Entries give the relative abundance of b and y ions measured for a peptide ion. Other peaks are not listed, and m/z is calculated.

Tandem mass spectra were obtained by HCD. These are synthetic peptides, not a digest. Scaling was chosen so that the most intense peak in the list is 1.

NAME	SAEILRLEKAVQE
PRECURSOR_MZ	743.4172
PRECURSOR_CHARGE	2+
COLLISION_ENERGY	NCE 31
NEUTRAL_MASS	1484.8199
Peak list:
x=1210.715 | abundance=1.00 | ann=b11
x=1111.647 | abundance=0.50 | ann=b10
x=1085.631 | abundance=0.08 | ann=y9
x=1040.610 | abundance=0.37 | ann=b9
x=972.547 | abundance=0.08 | ann=y8
x=912.515 | abundance=0.63 | ann=b8
x=783.472 | abundance=0.14 | ann=b7
x=703.362 | abundance=0.10 | ann=y6
x=670.388 | abundance=0.34 | ann=b6
x=669.891 | abundance=0.36 | ann=b12^2
x=664.383 | abundance=0.11 | ann=y11^2
x=605.861 | abundance=0.26 | ann=b11^2
x=599.861 | abundance=0.11 | ann=y10^2
x=574.320 | abundance=0.12 | ann=y5
x=556.327 | abundance=0.49 | ann=b10^2
x=514.287 | abundance=0.07 | ann=b5
x=446.225 | abundance=0.07 | ann=y4
x=401.203 | abundance=0.18 | ann=b4
x=375.187 | abundance=0.20 | ann=y3
x=288.119 | abundance=0.44 | ann=b3
x=276.119 | abundance=0.69 | ann=y2
x=159.076 | abundance=0.26 | ann=b2

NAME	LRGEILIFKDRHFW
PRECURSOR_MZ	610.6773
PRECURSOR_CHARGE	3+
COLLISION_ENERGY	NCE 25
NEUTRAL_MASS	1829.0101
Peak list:
x=1185.699 | abundance=0.04 | ann=b10
x=1148.600 | abundance=0.08 | ann=y8
x=1035.516 | abundance=0.50 | ann=y7
x=942.577 | abundance=0.25 | ann=b8
x=888.448 | abundance=0.42 | ann=y6
x=813.467 | abundance=0.42 | ann=b13^2
x=795.509 | abundance=0.73 | ann=b7
x=780.920 | abundance=0.12 | ann=y12^2
x=760.353 | abundance=0.50 | ann=y5
x=739.933 | abundance=0.90 | ann=b12^2
x=687.888 | abundance=0.08 | ann=y10^2
x=682.425 | abundance=1.00 | ann=b6
x=671.404 | abundance=0.27 | ann=b11^2
x=645.326 | abundance=0.25 | ann=y4
x=631.346 | abundance=0.04 | ann=y9^2
x=593.353 | abundance=0.40 | ann=b10^2
x=574.804 | abundance=0.25 | ann=y8^2
x=569.341 | abundance=0.42 | ann=b5
x=518.262 | abundance=0.54 | ann=y7^2
x=489.224 | abundance=0.10 | ann=y3
x=456.257 | abundance=0.08 | ann=b4
x=444.727 | abundance=0.27 | ann=y6^2
x=398.258 | abundance=0.04 | ann=b7^2
x=380.680 | abundance=0.08 | ann=y5^2
x=352.166 | abundance=0.58 | ann=y2
x=341.716 | abundance=0.10 | ann=b6^2
x=323.166 | abundance=0.08 | ann=y4^2
x=270.192 | abundance=0.04 | ann=b2
x=205.097 | abundance=0.38 | ann=y1

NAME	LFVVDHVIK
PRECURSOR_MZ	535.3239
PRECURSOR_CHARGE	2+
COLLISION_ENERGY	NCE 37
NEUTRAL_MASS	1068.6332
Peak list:
x=956.556 | abundance=0.17 | ann=y8
x=809.488 | abundance=0.68 | ann=y7
x=710.420 | abundance=0.61 | ann=y6
x=611.351 | abundance=0.35 | ann=y5
x=574.324 | abundance=0.02 | ann=b5
x=496.324 | abundance=0.48 | ann=y4
x=478.782 | abundance=0.03 | ann=y8^2
x=405.248 | abundance=0.07 | ann=y7^2
x=360.228 | abundance=0.08 | ann=b3
x=359.265 | abundance=0.16 | ann=y3
x=355.713 | abundance=0.05 | ann=y6^2
x=261.160 | abundance=1.00 | ann=b2
x=260.197 | abundance=0.13 | ann=y2
x=147.113 | abundance=0.20 | ann=y1